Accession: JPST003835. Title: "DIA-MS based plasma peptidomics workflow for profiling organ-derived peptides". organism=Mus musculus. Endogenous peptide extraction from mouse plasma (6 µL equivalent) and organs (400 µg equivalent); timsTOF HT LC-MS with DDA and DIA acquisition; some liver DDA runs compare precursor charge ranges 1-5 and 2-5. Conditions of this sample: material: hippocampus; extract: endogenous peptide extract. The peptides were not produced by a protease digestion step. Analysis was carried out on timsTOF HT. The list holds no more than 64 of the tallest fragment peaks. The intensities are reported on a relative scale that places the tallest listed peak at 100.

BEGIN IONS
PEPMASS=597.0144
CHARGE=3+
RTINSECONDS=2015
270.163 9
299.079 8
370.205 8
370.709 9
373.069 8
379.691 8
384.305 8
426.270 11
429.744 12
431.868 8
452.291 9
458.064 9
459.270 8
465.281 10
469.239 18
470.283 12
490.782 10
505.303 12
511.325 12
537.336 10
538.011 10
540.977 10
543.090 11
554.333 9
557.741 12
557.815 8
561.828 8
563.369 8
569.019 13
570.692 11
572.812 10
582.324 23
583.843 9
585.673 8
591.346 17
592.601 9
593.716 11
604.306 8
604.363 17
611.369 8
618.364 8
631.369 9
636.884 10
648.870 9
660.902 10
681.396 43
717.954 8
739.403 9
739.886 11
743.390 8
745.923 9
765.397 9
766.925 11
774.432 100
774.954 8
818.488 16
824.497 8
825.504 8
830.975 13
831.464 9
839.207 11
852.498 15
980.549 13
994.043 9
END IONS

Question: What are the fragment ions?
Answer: 469.24 = y4; 582.32 = y5 +L; 681.40 = y6 +V; 618.36 = y11++; 745.92 = y14++ +PAS; 774.43 = y15++ +G; 830.98 = y16++ +I; 554.33 = b6; 739.40 = b8 +QG; 370.21 = b8++; 852.50 = b9 +L; 980.55 = b10 +Q; 490.78 = b10++; 604.36 = b12++ +KV; 660.90 = b13++ +L; 824.50 = a9; 591.35 = precursor-NH3+++; 825.50 = a9 13C

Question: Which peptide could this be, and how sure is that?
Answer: KIGPASQGLQKVLEALH
Estimated confidence: almost certain